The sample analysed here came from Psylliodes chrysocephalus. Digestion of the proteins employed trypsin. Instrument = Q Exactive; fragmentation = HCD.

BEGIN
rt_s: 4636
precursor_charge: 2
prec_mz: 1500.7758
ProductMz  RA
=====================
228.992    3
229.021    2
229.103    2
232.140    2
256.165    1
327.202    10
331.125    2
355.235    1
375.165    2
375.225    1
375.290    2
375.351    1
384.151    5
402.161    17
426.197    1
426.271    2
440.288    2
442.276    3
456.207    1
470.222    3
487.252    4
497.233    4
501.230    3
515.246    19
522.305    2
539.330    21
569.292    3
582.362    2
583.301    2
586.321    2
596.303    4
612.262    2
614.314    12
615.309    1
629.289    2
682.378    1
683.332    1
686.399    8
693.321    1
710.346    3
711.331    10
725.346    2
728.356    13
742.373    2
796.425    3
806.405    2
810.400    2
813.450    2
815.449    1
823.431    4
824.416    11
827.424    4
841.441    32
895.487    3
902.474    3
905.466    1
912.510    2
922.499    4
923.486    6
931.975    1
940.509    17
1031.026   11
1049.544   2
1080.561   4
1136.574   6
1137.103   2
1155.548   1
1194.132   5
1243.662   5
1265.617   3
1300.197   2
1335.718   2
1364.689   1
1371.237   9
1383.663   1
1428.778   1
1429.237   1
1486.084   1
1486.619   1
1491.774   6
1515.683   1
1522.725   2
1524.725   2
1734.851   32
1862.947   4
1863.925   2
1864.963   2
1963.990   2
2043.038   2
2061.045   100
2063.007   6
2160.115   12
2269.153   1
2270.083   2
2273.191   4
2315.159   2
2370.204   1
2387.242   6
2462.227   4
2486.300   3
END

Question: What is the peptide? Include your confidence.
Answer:
1) SGDAAIVNLVPTKPLC(cam)VESFSEFPPLGR (prob. 99%)

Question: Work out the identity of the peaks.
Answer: [(232.140, "y2"), (256.165, "AAI internal"), (327.202, "IVN internal"), (331.125, "b4"), (355.235, "AAIV internal"), (384.151, "b5-H2O"), (402.161, "b5"), (426.271, "VNLV internal"), (440.288, "IVNL internal"), (442.276, "y4"), (487.252, "a6"), (497.233, "b6-H2O"), (515.246, "b6"), (522.305, "y5-NH3"), (539.330, "y5"), (586.321, "a7"), (596.303, "b7-H2O"), (614.314, "b7"), (682.378, "b14²⁺"), (686.399, "y6"), (710.346, "b8-H2O"), (711.331, "b8-NH3"), (728.356, "b8"), (810.400, "y14-H2O²⁺"), (813.450, "a9"), (823.431, "b9-H2O"), (824.416, "b9-NH3"), (841.441, "b9"), (902.474, "y8"), (912.510, "a10"), (922.499, "b10-H2O"), (923.486, "b10-NH3"), (931.975, "y16²⁺"), (940.509, "b10"), (1031.026, "y18²⁺"), (1049.544, "y9"), (1080.561, "y19²⁺"), (1136.574, "y10"), (1137.103, "y20²⁺"), (1194.132, "y21²⁺"), (1243.662, "y22²⁺"), (1265.617, "y11"), (1300.197, "y23²⁺"), (1335.718, "y24²⁺"), (1364.689, "y12"), (1371.237, "y25²⁺"), (1491.774, "precursor-H2O²⁺"), (1524.725, "y13"), (1734.851, "y15"), (1862.947, "y16"), (1963.990, "y17"), (2043.038, "y18-H2O"), (2061.045, "y18"), (2160.115, "y19"), (2273.191, "y20"), (2315.159, "b22"), (2370.204, "y21-NH3"), (2387.242, "y21"), (2462.227, "b23"), (2486.300, "y22")]

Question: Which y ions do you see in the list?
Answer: y2, y4, y5, y6, y8, y9, y10, y11, y12, y13, y15, y16, y17, y18, y19, y20, y21, y22, y23, y24 and y25.

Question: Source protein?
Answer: Elongation factor 1-alpha (PSYICH_LOCUS4170, A0A9P0CKU5), residues 396 to 423.

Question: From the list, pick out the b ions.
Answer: b4, b5, b6, b7, b8, b9, b10, b14, b22 and b23.

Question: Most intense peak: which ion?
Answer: m/z 2061.045 represents y18, namely the last 18 residues (PTKPLCVESFSEFPPLGR), charge 1+.